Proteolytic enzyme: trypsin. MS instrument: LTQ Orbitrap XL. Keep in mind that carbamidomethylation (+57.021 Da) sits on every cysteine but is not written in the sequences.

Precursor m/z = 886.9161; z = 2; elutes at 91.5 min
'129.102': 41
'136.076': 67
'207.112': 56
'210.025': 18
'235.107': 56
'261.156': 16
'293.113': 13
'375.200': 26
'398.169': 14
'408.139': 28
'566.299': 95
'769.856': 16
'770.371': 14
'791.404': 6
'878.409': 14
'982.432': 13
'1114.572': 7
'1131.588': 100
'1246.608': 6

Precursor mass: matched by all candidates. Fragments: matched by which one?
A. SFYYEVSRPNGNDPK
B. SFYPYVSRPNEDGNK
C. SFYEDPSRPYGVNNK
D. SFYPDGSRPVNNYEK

SFYEDPSRPYGVNNK, listed as C. Matches among the b and y ions: 3 for A, 4 for B, 10 for C and 3 for D.

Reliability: 99%
Assigned peaks: y2+ at 261.16, y3+ at 375.20, y7+ at 791.40, y10+ at 1131.59, y10++ at 566.30, y11+ at 1246.61, y13++ at 769.86, b2+ at 235.11, b3+ at 398.17, b8+ at 982.43, y1-H2O+ at 129.10, y10-NH3+ at 1114.57, a2+ at 207.11, parent-NH3++ at 878.41, internal YE at 293.11, internal YED at 408.14, imm Y at 136.08